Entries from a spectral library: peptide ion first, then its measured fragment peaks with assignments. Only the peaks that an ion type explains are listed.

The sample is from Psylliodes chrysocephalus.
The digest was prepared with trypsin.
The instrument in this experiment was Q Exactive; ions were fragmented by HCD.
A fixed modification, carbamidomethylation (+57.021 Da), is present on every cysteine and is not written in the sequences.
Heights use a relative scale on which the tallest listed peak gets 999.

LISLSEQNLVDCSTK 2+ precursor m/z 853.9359
129.1020	276 y1-H2O+
130.0868	66 y1-NH3+
147.1131	198 y1+
173.1287	328 int(IS-CO)
199.1804	999 a2+
201.1234	407 int(IS)
227.1753	600 b2+
228.1347	64 int(NL)
296.1969	514 b3-H2O+
314.2072	540 b3+
335.1934	141 y3+
409.2835	114 b4-H2O+
495.2200	357 y4+
610.2485	548 y5+
709.3190	457 y6+
822.3998	231 y7+
936.4436	379 y8+
1047.4813	174 y9-NH3+
1064.5004	214 y9+
1193.5470	279 y10+
1280.5769	775 y11+
1463.6761	63 y13-NH3+
1480.6901	557 y13+
Assignment confidence: 99%

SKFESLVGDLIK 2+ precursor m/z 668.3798
102.0554	73 Imm-E
120.0810	113 Imm-F
129.1022	999 y1-H2O+
130.0862	71 y1-NH3+
147.1126	179 y1+
198.1228	100 b2-H2O+
199.1080	56 b2-NH3+
216.1340	550 b2+
260.1967	67 y2+
277.1187	55 int(FE)
345.1913	99 b3-H2O+
363.2028	179 b3+
373.2799	69 y3+
492.2456	62 b4+
545.3280	172 y5+
624.8636	98 y11++
644.3992	132 y6+
692.3627	48 b6+
757.4827	77 y7+
791.4285	38 b7+
844.5151	235 y8+
963.4839	133 b9+
973.5555	292 y9+
1076.5619	103 b10+
1120.6222	581 y10+
Assignment confidence: 99%

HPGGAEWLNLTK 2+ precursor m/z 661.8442
110.0716	642 Imm-H
129.1023	595 y1-H2O+
130.0860	126 y1-NH3+
147.1125	281 y1+
215.1384	88 int(LT)
228.1336	90 int(LN)
235.1188	839 b2+
248.1607	246 y2+
274.1299	249 b3-H2O+
361.2443	86 y3+
475.2835	101 y4+
593.3170	566 y11++
652.8408	999 precursor-H2O++
717.3145	65 b7-H2O+
735.3184	47 b7+
944.4342	124 b9-H2O+
962.4564	139 b9+
1031.5443	108 y9+
1057.5181	47 b10-H2O+
1088.5728	339 y10+
1185.6218	225 y11+
Assignment confidence: 99%

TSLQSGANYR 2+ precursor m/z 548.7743
84.0450	55 Imm-Q-NH3
86.0969	847 Imm-L/I
101.0712	140 Imm-Q
136.0752	124 Imm-Y
161.0922	202 a2+
171.0760	97 b2-H2O+
173.1284	118 int(SL-CO)
175.1183	136 y1+
189.0867	385 b2+
201.1225	41 int(SL)
242.1495	252 int(LQ)
284.1600	386 b3-H2O+
302.1690	55 b3+
389.1842	225 y7-H2O++
398.1892	101 y7++
446.2245	42 y8-NH3++
452.2212	52 y3+
539.7625	40 precursor-H2O++
580.2822	336 y5+
649.3011	37 y6-H2O+
667.3161	999 y6+
778.3422	163 y7-NH3+
795.3750	598 y7+
908.4453	177 y8+
Assignment confidence: 99%

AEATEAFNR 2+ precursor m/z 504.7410
74.0608	32 Imm-T
84.0454	36 Imm-E-H2O
102.0552	179 Imm-E
120.0809	213 Imm-F
173.0922	923 a2+
175.1190	408 y1+
201.0871	999 b2+
272.1237	226 b3+
289.1621	53 y2+
355.1607	33 b4-H2O+
395.6938	44 y7-H2O++
436.2306	215 y3+
507.2675	348 y4+
618.2941	32 y5-H2O+
636.3115	289 y5+
737.3593	329 y6+
808.3972	516 y7+
Assignment confidence: 99%

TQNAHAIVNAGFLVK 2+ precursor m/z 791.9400
120.0809	999 Imm-F
129.1023	604 y1-H2O+
130.0873	267 y1-NH3+
147.1129	796 y1+
214.1199	225 int(VN)
230.1132	789 b2+
246.1808	664 y2+
344.1563	446 b3+
359.2668	347 y3+
415.1924	382 b4+
510.7675	237 b10++
524.2600	329 a5+
530.7700	291 b11-NH3++
539.2742	633 b11++
552.2493	606 b5+
584.8490	368 y11++
612.8115	330 b12++
623.2899	641 b6+
677.3857	509 y13++
736.3731	395 b7+
748.4339	273 y7+
835.4362	399 b8+
847.5001	623 y8+
960.5862	634 y9+
1031.6279	767 y10+
1077.5458	621 b11+
1168.6832	613 y11+
1224.6033	494 b12+
1337.6974	281 b13+
1353.7689	223 y13+
Assignment confidence: 99%